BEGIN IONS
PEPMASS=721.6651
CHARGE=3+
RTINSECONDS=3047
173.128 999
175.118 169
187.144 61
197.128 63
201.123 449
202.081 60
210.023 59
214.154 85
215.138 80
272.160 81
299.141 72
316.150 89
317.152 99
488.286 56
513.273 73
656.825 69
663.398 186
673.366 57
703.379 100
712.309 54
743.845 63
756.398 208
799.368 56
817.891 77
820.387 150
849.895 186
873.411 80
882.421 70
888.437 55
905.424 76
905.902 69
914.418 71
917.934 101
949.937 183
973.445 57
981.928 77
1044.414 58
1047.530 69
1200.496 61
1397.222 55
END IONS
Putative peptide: SLAEM[Oxidation]ESSHQQVM[Oxidation]EQLQR
Confidence: 0.90
PTMs: oxidation on M5 and oxidation on M13
Calculated mass: 2161.9732 Da
Matched intensity: 55%
Cleavages seen: 8 of 17
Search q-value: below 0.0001
Protein match: TRIO and F-actin-binding protein (Triobp, Q99KW3)
Residues: 1764-1781
Observed mass: 2161.973 Da
Residues whose order the peaks leave open: S1-L2, E4-E6, H9-Q10, Q11-V12, E14-Q17
Marked peaks: a(2) at 173.128; b(2) at 201.123; y(6)-CH4SO at 756.398; y(16)-CH4SO++ at 949.937; y(1) at 175.118; y(6) at 820.387; b(3) at 272.160; y(16)++ at 981.928; y(8) at 1047.530; y(10)++ at 656.825; y(12)++ at 743.845; y(5) at 673.366; y(13)-H2O++ at 799.368

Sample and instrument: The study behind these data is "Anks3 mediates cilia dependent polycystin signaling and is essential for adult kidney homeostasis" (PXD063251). Derived from Mus musculus. Anti-Anks3 immunoprecipitation with Protein G magnetic beads; SDS-PAGE, 75 kDa band excised, in-gel reduction, alkylation and trypsin digestion; nanoACQUITY C18 nanoLC, Orbitrap HCD MS/MS, label-free quantitation, triplicate injections. Sample details: strain: Pkd1 flox/flox; Pax8rtTA; TetOCre; material: primary kidney cell culture; extract: anti-Anks3 immunoprecipitate, 75 kDa gel band. The proteins underwent trypsin digestion. Mass spectrometer: Q Exactive Plus.